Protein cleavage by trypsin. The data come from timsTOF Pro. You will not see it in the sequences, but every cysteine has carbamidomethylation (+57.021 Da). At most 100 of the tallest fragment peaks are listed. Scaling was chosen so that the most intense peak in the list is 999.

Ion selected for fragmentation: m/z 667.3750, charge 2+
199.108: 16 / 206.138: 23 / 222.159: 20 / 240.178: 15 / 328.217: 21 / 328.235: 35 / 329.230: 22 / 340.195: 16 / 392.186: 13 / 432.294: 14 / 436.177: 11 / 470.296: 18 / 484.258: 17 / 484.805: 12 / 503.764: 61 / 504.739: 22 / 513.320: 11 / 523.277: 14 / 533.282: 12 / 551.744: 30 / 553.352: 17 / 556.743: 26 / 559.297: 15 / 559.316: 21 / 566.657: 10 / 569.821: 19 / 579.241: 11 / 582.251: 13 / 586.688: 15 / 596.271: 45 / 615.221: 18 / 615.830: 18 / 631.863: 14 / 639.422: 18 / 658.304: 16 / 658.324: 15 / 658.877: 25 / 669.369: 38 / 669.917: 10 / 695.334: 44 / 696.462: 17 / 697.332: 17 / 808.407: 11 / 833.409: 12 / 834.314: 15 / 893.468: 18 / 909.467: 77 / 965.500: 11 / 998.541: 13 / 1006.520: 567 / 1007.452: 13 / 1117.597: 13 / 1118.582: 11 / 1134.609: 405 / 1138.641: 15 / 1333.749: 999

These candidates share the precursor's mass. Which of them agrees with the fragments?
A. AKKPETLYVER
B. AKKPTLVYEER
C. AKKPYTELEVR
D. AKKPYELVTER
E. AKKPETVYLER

Choose B, AKKPTLVYEER. The matched b and y ions number 7 for A, 10 for B, 6 for C, 6 for D and 7 for E.

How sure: high
Ions assigned: 596.271 y4; 695.334 y5 +V; 808.407 y6 +L; 909.467 y7 +T; 1006.520 y8 +P; 503.764 y8++; 1134.609 y9 +K; 631.863 y10++ +K; 328.235 b3 +AKK; 639.422 b6 +PTL; 579.241 y4-NH3; 1117.597 y9-NH3; 559.297 y9-NH3++; 658.877 prec-NH3++; 1333.749 prec; 199.108 int(PT)